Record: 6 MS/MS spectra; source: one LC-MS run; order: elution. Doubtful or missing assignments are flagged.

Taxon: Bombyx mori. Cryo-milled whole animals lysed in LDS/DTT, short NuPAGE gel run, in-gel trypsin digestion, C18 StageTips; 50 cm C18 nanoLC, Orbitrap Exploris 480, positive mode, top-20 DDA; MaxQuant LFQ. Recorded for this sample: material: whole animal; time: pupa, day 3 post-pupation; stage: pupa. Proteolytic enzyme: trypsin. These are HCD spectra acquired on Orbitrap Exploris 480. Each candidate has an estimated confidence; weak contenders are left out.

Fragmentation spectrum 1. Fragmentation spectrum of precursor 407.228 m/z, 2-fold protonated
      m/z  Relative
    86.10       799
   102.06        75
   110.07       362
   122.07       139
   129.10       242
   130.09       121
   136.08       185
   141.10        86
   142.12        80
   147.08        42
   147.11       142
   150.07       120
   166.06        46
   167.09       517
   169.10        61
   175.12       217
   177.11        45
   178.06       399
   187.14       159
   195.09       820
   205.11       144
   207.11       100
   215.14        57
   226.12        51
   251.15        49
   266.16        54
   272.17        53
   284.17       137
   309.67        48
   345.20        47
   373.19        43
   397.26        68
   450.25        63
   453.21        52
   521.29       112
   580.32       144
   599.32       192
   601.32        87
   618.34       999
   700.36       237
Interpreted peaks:
147.11: y1+ +K
284.17: y2+ +H
397.26: y3+ +L
599.32: y5+ +SD
700.36: y6+ +T
215.14: b2+ +LT
129.10: y1-H2O+
130.09: y1-NH3+
266.16: y2-H2O+
187.14: a2+
453.21: int SDLH
86.10: imm L/I
110.07: imm H
Interpretation: LTSDLHK - 0.85
Mods: none

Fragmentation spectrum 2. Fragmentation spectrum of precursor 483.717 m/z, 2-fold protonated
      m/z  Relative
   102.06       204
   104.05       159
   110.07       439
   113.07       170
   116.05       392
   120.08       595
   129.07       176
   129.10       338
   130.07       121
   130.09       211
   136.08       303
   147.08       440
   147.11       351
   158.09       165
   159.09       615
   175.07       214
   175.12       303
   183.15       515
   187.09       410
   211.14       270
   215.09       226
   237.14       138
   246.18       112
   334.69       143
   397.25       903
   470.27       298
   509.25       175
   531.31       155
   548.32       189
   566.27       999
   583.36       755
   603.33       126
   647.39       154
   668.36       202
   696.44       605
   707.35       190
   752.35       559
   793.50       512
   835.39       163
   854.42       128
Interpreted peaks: -
Interpretation: not identified

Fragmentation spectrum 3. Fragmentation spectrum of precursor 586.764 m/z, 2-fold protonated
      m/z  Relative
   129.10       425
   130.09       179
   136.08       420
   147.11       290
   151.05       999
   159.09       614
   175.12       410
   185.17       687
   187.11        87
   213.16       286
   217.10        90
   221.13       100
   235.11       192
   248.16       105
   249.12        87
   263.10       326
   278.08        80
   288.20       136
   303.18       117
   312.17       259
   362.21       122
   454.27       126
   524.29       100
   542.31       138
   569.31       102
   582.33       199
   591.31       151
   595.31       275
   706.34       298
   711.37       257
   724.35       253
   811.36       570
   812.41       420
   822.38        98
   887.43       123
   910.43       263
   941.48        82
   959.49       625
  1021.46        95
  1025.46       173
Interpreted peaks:
175.12: y1+ +R
303.18: y2+ +Q
811.36: y6+
910.43: y7+ +V
1025.46: y8+ +D
263.10: b2+ +FD
235.11: a2+
136.08: imm Y
Interpretation: FDVSEYEQR - 0.85
Mods: none

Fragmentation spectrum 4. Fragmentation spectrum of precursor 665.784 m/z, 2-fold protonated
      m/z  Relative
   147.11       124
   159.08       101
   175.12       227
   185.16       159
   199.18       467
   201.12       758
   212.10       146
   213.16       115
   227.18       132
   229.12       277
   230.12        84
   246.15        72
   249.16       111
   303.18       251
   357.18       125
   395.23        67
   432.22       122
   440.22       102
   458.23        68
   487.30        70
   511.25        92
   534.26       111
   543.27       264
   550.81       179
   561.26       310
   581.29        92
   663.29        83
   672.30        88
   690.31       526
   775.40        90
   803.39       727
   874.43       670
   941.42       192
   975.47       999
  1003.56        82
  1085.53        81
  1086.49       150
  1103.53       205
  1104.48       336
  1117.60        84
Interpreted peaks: -
Interpretation: unknown
A peptide near this m/z would explain some peaks: DLQTALEEEQR/2 at m/z 666.32, with y1+ 175.12, b2+ 229.12, y2+ 303.18, b3+ 357.18, y3+ 432.22, b4+ 458.23, y4+ 561.26, y5+ 690.31, y6+ 803.39, y7+ 874.43, y8+ 975.47, y9+ 1103.53

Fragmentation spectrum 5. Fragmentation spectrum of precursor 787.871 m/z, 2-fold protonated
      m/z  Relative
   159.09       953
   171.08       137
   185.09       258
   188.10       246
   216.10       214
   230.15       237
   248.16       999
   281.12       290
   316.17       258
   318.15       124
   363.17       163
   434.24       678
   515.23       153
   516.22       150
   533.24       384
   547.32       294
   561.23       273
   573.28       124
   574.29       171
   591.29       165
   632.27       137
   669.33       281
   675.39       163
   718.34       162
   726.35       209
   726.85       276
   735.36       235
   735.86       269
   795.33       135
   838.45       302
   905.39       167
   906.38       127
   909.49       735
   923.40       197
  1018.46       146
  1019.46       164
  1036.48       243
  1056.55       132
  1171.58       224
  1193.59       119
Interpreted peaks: -
Interpretation: unknown

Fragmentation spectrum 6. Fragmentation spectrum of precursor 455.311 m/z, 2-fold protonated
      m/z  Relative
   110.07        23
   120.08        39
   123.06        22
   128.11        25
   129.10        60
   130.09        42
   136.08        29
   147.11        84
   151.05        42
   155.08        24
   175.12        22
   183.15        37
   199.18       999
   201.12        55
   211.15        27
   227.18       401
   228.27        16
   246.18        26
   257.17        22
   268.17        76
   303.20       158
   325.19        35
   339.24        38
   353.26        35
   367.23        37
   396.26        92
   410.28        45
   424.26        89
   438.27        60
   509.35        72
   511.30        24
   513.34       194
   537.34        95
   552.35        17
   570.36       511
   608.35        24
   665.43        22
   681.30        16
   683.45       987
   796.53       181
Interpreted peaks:
147.11: y1+ +K
246.18: y2+ +V
303.20: y3+ +G
513.34: y5+ +PL
257.17: y5++
570.36: y6+ +G
683.45: y7+ +L
796.53: y8+ +L
227.18: b2+ +LL
129.10: y1-H2O+
130.09: y1-NH3+
199.18: a2+
155.08: int GP
183.15: int PL-CO
211.15: int PL
268.17: int LGP
325.19: int GPLG
367.23: int PLGV
Interpretation: LLLGPLGVK - 0.99
Mods: none